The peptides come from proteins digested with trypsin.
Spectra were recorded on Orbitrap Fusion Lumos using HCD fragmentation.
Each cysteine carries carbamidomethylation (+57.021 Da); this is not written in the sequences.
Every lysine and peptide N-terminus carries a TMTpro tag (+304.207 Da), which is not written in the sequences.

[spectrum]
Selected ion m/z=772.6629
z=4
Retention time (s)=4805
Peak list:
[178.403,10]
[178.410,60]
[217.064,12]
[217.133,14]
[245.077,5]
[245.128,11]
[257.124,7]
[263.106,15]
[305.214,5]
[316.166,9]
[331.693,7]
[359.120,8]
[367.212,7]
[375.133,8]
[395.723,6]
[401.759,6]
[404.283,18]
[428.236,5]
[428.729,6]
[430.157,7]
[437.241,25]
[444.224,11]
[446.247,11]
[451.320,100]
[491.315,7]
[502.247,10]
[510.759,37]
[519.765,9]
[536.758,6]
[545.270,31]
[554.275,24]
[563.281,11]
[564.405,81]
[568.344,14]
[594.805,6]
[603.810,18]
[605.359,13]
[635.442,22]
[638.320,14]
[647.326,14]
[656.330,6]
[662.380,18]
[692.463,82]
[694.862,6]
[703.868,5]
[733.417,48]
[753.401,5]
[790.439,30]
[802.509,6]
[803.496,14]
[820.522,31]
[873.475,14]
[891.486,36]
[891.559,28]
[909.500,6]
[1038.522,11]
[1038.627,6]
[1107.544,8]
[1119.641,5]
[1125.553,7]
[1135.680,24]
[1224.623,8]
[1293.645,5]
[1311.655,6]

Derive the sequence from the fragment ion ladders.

Precursor record: m/z 772.6629 | charge 4+ | neutral mass 3086.622 Da.

y fragments, read from the C-terminus, starting with one water and one proton (19.018):
y1 451.320: +432.302 = K(+304.21)
y2 564.405: +113.085 = L/I
y3 635.442: +71.037 = A
y4 692.463: +57.021 = G
y5 820.522: +128.059 = Q
y6 891.559: +71.037 = A
y7 1038.627: +147.068 = F
y8 1135.680: +97.053 = P
What is left from the last y ion to MH+: 1951.95 = a stretch of undetermined residues

b ions read from the N-terminal end; the starting point is a proton (1.007):
b1 404.283: +403.276 = V with the terminal +304.21
b2 491.315: +87.032 = S
b3 605.359: +114.044 = N
b4 662.380: +57.021 = G
b5 733.417: +71.037 = A
b6 790.439: +57.022 = G
b7 891.486: +101.047 = T
b8 1038.522: +147.036 = M(+15.99)
b9 1125.553: +87.031 = S
b10 1224.623: +99.070 = V
b11 1311.655: +87.032 = S

Across the two ladders, b 1311.655 to the complement of y 1135.680: 641.30 = a stretch of undetermined residues

Together the steps give VSNGAGTM(ox)SVS<641.30>PFAQGALK, with each open stretch written as its mass. Read L as L or I.

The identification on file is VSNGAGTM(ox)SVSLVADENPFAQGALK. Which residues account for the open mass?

641.30: LVADEN, 641.302 by calculation
Total: 3086.620 Da calculated, 3086.622 Da from the precursor.

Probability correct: 0.99
Matched peaks: 217.133 internal-PF-CO; 245.077 internal-DE; 245.128 internal-PF; 257.124 internal-AQG; 305.214 cleaved tag; 316.166 internal-PFA; 359.120 internal-DEN; 404.283 b1; 430.157 internal-ADEN; 444.224 internal-PFAQ; 451.320 y1; 491.315 b2; 564.405 y2; 568.344 y8²⁺; 605.359 b3; 635.442 y3; 662.380 b4; 692.463 y4; 733.417 b5; 790.439 b6; 803.496 y5-NH3; 820.522 y5; 873.475 b7-H2O; 891.486 b7; 891.559 y6; 1038.522 b8; 1038.627 y7; 1107.544 b9-H2O; 1125.553 b9; 1135.680 y8; 1224.623 b10; 1293.645 b11-H2O; 1311.655 b11